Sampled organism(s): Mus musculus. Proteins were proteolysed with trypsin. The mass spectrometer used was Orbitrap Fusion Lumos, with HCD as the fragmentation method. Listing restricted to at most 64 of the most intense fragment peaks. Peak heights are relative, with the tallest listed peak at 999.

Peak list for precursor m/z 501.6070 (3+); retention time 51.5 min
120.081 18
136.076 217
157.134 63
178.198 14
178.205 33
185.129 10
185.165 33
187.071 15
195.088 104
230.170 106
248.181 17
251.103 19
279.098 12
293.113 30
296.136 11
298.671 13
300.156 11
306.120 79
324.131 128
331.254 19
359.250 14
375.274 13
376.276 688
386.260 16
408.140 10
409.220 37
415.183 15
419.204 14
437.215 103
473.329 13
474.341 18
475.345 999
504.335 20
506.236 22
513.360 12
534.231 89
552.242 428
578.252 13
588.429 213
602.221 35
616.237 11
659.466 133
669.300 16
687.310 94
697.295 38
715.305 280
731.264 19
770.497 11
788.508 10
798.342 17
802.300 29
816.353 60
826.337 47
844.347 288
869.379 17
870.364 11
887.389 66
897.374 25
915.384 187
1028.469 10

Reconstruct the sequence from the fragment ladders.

The uncharged mass of the precursor at m/z 501.6070 (3+) is 1501.799 Da.

y series, C-terminal residue first, counted from water plus a proton (19.018):
y1 376.276: +357.258 = K(+229.16)
y2 475.345: +99.069 = V
y3 588.429: +113.084 = L/I
y4 659.466: +71.037 = A
y5 788.508: +129.042 = E
Delta mass, final y ion to intact peptide (MH+): 714.30 = a gap that this step does not resolve

With a proton (1.007) as the starting point, the b ladder from the N-terminus reads:
b2 195.088: +194.081 = maybe G + H; order not shown
b3 324.131: +129.043 = E
b4 437.215: +113.084 = L/I
b5 552.242: +115.027 = D
b6 715.305: +163.063 = Y
b7 844.347: +129.042 = E
b8 915.384: +71.037 = A
b9 1028.469: +113.085 = L/I
How far from the last b ion to MH+ minus water? 456.33 = maybe K(+229.16) + V; order not shown

Sequence with mass gaps: (194.081 Da)ELDYEALVK[+229.1629]. L = Leu or Ile.

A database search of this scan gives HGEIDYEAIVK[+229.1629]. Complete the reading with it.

Gap 194.081 -> HG (194.080)
Its calculated mass is 1501.798 Da, and the precursor gives 1501.799.

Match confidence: 99%
Fragment assignments:
immonium Y 136.08
AI-CO internal 157.13
AI internal 185.13
GE internal 187.07
b2+ 195.09
whole tag 230.17
DY-CO internal 251.10
DY internal 279.10
YE internal 293.11
a3+ 296.14
GEI internal 300.16
b3-H2O+ 306.12
b3+ 324.13
y1-NH3+ 359.25
y1+ 376.28
DYE internal 408.14
a4+ 409.22
GEID internal 415.18
b4-H2O+ 419.20
b4+ 437.22
y2+ 475.35
b5-H2O+ 534.23
b5+ 552.24
y3+ 588.43
y4+ 659.47
a6+ 687.31
b6-H2O+ 697.30
b6+ 715.31
y5-H2O+ 770.50
y5+ 788.51
a7+ 816.35
b7-H2O+ 826.34
b7+ 844.35
a8+ 887.39
b8-H2O+ 897.37
b8+ 915.38
b9+ 1028.47